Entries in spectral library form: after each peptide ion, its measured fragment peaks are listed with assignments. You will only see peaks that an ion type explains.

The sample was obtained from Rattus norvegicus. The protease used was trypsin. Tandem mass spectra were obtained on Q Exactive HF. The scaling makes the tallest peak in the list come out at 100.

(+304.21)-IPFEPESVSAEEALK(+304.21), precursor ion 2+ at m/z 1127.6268
217.133   3% <int. PF-28> | 227.102   2% <int. EP>
245.128   3% <int. PF> | 305.214   20% <intact tag>
314.134   2% <int. PES> | 374.172   7% <int. PFE>
390.303   36% <a1> | 418.298   100% <b1>
451.320   23% <y1> | 564.404   12% <y2>
600.269   3% <int. PFEPE> | 634.424   2% <a3>
635.441   14% <y3> | 662.419   7% <b3>
687.299   2% <int. PFEPES> | 763.467   3% <a4>
764.483   11% <y4> | 791.462   25% <b4>
893.526   9% <y5> | 964.563   9% <y6>
1017.557   3% <b6> | 1033.585   2% <y7-18>
1051.595   24% <y7> | 1104.589   3% <b7>
1150.663   5% <y8> | 1185.647   2% <b8-18>
1203.657   3% <b8> | 1237.696   9% <y9>
1290.690   2% <b9> | 1366.739   2% <y10>
1445.781   3% <y11-18> | 1463.791   39% <y11>
1490.770   2% <b11> | 1574.822   2% <y12-18>
1592.833   5% <y12> | 1619.812   3% <b12>
1690.849   3% <b13> | 1803.933   2% <b14>
1818.942   5% <y14-18> | 1836.954   44% <y14>
2254.245   35% <p>
Match confidence: confident

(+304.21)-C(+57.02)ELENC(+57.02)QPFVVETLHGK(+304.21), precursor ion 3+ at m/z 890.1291
110.071   26% <imm. H> | 217.134   17% <int. PF-28>
245.128   18% <int. PF> | 275.081   5% <int. NC(+57.02)>
289.097   7% <int. C(+57.02)Q> | 305.215   8% <intact tag>
344.197   16% <int. PFV> | 403.140   5% <int. NC(+57.02)Q>
443.266   4% <int. PFVV> | 451.320   24% <y1>
465.245   10% <b1> | 508.342   75% <y2>
572.308   4% <int. PFVVE> | 594.288   27% <b2>
645.401   99% <y3> | 679.378   6% <a3>
707.372   49% <b3> | 758.485   23% <y4>
808.419   5% <a4> | 836.414   66% <b4>
859.532   27% <y5> | 950.457   48% <b5>
970.565   9% <y6-18> | 988.575   32% <y6>
1082.494   9% <a6> | 1087.644   40% <y7>
1110.488   57% <b6> | 1186.712   15% <y8>
1210.552   14% <a7> | 1221.522   14% <b7-17>
1238.547   100% <b7> | 1333.782   5% <y9>
1335.600   12% <b8> | 1430.834   43% <y10>
1454.673   4% <a9> | 1465.642   4% <b9-17>
1482.667   14% <b9> | 1540.871   4% <y11-18>
1581.738   10% <b10> | 1680.811   5% <b11>
Match confidence: confident

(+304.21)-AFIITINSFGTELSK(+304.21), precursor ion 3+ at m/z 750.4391
120.081   66% <imm. F> | 187.144   9% <int. IT-28>
197.128   11% <int. IT-18> | 215.139   10% <int. IT>
228.134   17% <int. IN> | 305.214   19% <intact tag>
348.256   12% <a1> | 376.251   12% <b1>
451.320   100% <y1> | 523.320   34% <b2>
538.352   91% <y2> | 636.404   82% <b3>
651.436   52% <y3> | 780.479   23% <y4>
832.525   90% <b5-18> | 850.536   91% <b5>
881.527   12% <y5> | 920.544   7% <y6-18>
938.549   30% <y6> | 945.609   45% <b6-18>
963.620   19% <b6> | 1077.663   16% <b7>
1146.683   22% <b8-18> | 1164.695   24% <b8>
Match confidence: confident

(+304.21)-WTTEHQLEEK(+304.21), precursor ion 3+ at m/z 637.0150
110.071   100% <imm. H> | 266.125   8% <int. HQ>
305.214   25% <intact tag> | 451.320   48% <y1>
491.294   6% <b1> | 562.351   7% <y2-18>
580.363   23% <y2> | 592.343   10% <b2>
675.378   9% <b3-18> | 691.396   8% <y3-18>
693.390   15% <b3> | 709.406   36% <y3>
794.438   15% <a4> | 804.421   9% <b4-18>
822.430   73% <b4> | 822.489   37% <y4>
931.495   16% <a5> | 933.521   7% <y5-17>
950.549   9% <y5> | 959.490   38% <b5>
1059.551   10% <a6> | 1087.549   41% <b6>
1200.628   7% <b7> | 1909.030   11% <p>
Match confidence: confident

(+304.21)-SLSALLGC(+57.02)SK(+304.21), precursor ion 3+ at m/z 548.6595
171.113   2% <int. LG> | 190.064   2% <int. GC(+57.02)-28>
218.059   3% <int. GC(+57.02)> | 305.215   9% <intact tag>
392.247   6% <b1> | 451.320   31% <y1>
487.322   1% <b2-18> | 505.331   7% <b2>
520.342   9% <y2-18> | 538.352   45% <y2>
574.352   20% <b3-18> | 592.363   24% <b3>
635.405   9% <a4> | 645.389   21% <b4-18>
663.400   100% <b4> | 680.377   7% <y3-18>
698.382   19% <y3> | 737.393   2% <y4-18>
748.489   9% <a5> | 755.404   44% <y4>
776.484   76% <b5> | 868.488   7% <y5>
889.568   6% <b6> | 946.590   5% <b7>
Match confidence: confident

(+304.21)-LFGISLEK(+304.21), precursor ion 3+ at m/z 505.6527
120.081   15% <imm. F> | 173.128   31% <int. IS-28>
183.113   3% <int. IS-18> | 201.123   9% <int. IS>
215.139   4% <int. LE-28> | 226.164   2% <y1^2+>
240.134   7% <int. GIS-18> | 243.134   2% <int. LE>
258.145   2% <int. GIS> | 305.214   13% <intact tag>
390.304   10% <a1> | 418.298   34% <b1>
451.320   59% <y1> | 537.372   2% <a2>
562.352   23% <y2-18> | 565.367   27% <b2>
580.362   67% <y2> | 594.394   1% <a3>
622.388   100% <b3> | 693.447   13% <y3>
707.478   14% <a4> | 735.472   26% <b4>
762.469   2% <y4-18> | 780.479   13% <y4>
794.509   3% <a5> | 804.494   38% <b5-18>
822.504   30% <b5>
Match confidence: confident